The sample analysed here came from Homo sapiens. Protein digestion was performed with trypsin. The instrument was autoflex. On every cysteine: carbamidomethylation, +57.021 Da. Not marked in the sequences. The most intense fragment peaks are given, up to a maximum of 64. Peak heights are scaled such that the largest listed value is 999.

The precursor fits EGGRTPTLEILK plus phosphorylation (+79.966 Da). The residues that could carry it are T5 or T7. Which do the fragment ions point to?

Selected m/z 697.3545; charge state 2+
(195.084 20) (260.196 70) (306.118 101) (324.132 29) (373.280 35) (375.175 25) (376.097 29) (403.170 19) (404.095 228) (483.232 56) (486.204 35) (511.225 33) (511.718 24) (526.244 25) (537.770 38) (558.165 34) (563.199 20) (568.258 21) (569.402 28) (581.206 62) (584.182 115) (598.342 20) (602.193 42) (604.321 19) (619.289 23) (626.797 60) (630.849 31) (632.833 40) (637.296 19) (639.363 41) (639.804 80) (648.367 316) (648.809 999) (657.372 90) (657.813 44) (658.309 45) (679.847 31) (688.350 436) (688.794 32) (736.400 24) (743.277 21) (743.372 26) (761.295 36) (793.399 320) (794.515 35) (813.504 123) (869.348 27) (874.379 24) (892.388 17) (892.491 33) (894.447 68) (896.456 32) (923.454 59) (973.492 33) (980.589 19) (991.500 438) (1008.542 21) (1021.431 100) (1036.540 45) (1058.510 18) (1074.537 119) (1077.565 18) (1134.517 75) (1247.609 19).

The modification must be on T5, not on T7, to fit b5 at 581.206 and y7 at 813.504. So it is T5: EGGRT(+79.97)PTLEILK.

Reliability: high, 99%
Fragment matches:
- y2, 260.196
- y3, 373.280
- y7, 813.504
- y10(2+), 604.321
- y11(2+), 632.833
- b5, 581.206
- b8, 892.388
- b9, 1021.431
- b9(2+), 511.225
- b10, 1134.517
- b11, 1247.609
- b5-H3PO4, 483.232
- b5-H2O, 563.199
- b7-H2O, 761.295
- b8-H2O, 874.379
- b9-H3PO4, 923.454
- b10-H3PO4, 1036.540
- precursor-H3PO4(2+), 648.367
- precursor-H2O(2+), 688.350